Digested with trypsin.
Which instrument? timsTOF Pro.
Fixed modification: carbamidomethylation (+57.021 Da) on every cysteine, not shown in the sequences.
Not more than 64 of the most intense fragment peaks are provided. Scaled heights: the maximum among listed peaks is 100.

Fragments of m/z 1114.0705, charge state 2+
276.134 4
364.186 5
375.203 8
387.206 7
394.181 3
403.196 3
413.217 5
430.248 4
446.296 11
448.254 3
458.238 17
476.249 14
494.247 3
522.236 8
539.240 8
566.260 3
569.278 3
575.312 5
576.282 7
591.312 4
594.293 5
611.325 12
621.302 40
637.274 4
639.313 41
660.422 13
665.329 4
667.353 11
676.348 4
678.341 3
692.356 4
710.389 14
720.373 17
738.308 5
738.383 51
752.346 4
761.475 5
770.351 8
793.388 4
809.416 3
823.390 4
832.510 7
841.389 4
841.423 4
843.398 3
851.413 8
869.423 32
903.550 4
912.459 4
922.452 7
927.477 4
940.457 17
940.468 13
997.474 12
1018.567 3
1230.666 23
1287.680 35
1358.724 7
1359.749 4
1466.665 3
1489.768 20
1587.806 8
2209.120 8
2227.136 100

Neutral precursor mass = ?
The neutral mass is 2226.126 Da, from (m/z − 1.00728) × 2.

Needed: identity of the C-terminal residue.
Lysine, K.

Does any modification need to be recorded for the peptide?
No, nothing to report.

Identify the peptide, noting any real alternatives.
AGFVTYVMAGDPDAATTLSVLK (confidence 0.95)

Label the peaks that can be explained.
446.296,y_4
660.422,y_6
761.475,y_7
832.510,y_8
903.550,y_9
1018.567,y_10
1230.666,y_12
1287.680,y_13
1358.724,y_14
1489.768,y_15
276.134,b_3
375.203,b_4
476.249,b_5
639.313,b_6
738.383,b_7
869.423,b_8
940.457,b_9
997.474,b_10
1466.665,b_15
458.238,b_5-H2O
621.302,b_6-H2O
720.373,b_7-H2O
851.413,b_8-H2O
922.452,b_9-H2O
448.254,a_5
710.389,a_7
841.423,a_8
912.459,a_9
2227.136,precursor
364.186,VTY internal
394.181,YVM internal

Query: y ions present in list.
y4, y6, y7, y8, y9, y10, y12, y13, y14 and y15.

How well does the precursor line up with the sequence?
With a calculated m/z of 1114.0694, the error comes to +1.0 ppm.

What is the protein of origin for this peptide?
Tryptophan synthase alpha chain (trpA, B8H661), residues 19 to 40.

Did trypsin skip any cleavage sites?
Count: 0.